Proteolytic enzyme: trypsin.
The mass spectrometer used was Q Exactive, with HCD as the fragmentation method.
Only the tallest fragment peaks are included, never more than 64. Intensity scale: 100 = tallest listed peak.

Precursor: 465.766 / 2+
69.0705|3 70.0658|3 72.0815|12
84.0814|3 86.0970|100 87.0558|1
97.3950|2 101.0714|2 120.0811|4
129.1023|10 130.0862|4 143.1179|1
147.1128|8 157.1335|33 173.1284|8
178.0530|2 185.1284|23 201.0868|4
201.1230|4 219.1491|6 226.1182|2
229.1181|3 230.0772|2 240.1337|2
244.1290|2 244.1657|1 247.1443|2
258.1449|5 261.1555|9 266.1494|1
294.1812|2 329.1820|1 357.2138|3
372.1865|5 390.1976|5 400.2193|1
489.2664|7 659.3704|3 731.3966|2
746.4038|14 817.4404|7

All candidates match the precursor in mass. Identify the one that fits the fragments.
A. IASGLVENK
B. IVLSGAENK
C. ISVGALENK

A - IASGLVENK. b and y ions matched to peaks: 9 for A, 4 for B and 6 for C.

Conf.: 0.99
Identified fragments:
immonium L/I: 86.0970
a2: 157.1335
b2: 185.1284
y7: 746.4038
immonium V: 72.0815
y1-H2O: 129.1023
y2: 261.1555
y1: 147.1128
y8: 817.4404
y4: 489.2664
internal-SGL: 258.1449
y3: 390.1976
y3-H2O: 372.1865
internal-VE-CO: 201.1230
y1-NH3: 130.0862
y6: 659.3704
internal-VE: 229.1181
immonium K-NH3: 84.0814
internal-SGLV: 357.2138
internal-SGL-H2O: 240.1337
y2-NH3: 244.1290
immonium N: 87.0558
a3: 244.1657
b4: 329.1820
y8-H2O^2: 400.2193